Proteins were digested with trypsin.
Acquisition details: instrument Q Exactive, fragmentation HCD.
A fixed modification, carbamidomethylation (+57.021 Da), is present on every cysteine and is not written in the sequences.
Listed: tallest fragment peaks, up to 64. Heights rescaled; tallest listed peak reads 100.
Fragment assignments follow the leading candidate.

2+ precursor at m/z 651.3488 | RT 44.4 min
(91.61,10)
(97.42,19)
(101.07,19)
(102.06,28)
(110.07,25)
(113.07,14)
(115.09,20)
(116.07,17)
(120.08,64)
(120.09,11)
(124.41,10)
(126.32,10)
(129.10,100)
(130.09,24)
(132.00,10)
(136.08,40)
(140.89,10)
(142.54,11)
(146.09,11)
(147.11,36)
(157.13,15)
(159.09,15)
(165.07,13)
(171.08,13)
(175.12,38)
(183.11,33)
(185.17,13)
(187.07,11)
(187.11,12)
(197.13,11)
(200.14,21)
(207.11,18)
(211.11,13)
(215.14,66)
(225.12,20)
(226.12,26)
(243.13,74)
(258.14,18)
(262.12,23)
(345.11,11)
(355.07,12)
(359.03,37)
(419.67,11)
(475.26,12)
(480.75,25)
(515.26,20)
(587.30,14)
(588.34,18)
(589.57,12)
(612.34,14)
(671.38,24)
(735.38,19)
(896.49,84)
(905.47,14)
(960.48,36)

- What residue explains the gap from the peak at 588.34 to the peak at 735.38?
  The gap comes to 147.04. The residue that fits is methionine (M) with oxidation, residue mass 147.04.

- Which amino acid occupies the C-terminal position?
  Arginine (R)

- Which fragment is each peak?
  175.12,y1 +R
475.26,y4 +ATQ
588.34,y5 +L
735.38,y6 +M[Oxidation]
960.48,y8 +PQ
480.75,y8 2+
243.13,b2 +EL
671.38,y6-CH4SO
896.49,y8-CH4SO
225.12,b2-H2O
102.06,a1
215.14,a2
101.07,immonium Q

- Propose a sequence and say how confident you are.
  ELVPQM[Oxidation]LATQR [99%]

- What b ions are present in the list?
  b2.

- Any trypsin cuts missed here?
  No missed cleavages.